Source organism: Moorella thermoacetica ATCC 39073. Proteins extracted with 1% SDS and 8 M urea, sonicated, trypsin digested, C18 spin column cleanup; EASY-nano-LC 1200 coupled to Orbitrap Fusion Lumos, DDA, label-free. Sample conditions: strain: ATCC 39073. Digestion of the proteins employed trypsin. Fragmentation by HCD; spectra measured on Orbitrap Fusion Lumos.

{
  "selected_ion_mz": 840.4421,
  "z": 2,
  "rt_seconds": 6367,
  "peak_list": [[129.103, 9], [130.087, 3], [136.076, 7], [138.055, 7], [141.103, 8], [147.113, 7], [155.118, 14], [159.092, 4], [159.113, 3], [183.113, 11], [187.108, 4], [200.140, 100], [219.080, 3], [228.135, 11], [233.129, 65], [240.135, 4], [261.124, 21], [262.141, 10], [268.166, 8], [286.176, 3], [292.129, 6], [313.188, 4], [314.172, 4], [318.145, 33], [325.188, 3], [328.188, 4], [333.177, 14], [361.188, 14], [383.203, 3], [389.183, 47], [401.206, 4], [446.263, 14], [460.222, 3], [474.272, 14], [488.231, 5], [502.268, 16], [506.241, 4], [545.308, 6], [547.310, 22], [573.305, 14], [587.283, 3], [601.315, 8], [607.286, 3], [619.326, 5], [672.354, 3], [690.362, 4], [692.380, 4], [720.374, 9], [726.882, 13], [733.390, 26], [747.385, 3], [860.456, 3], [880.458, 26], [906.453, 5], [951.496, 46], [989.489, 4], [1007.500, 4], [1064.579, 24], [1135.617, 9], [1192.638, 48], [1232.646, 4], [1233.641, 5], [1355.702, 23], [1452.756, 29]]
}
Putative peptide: NIPYGAIAFWTLADK [99%]
Elemental formula: C81H118N18O21; Calculated monoisotopic mass: 1678.8719 Da; Share of listed intensity explained: 79%
Interpreted peaks: 129.10 is y(1)-H2O; 130.09 is y(1)-NH3; 136.08 is immonium Y; 147.11 is y(1); 159.09 is immonium W; 200.14 is a(2); 228.14 is b(2); 233.13 is int(PY-CO); 261.12 is int(PY); 262.14 is y(2); 268.17 is int(TLA-H2O); 286.18 is int(TLA); 292.13 is int(YGA); 313.19 is int(GAIA); 318.15 is int(PYG); 325.19 is b(3); 333.18 is y(3); 389.18 is int(PYGA); 401.21 is int(TLAD); 446.26 is y(4); 502.27 is int(PYGAI); 506.24 is int(AFWT); 547.31 is y(5); 573.31 is int(PYGAIA); 726.88 is y(13)²⁺; 733.39 is y(6); 880.46 is y(7); 951.50 is y(8); 1064.58 is y(9); 1135.62 is y(10); 1192.64 is y(11); 1355.70 is y(12); 1452.76 is y(13)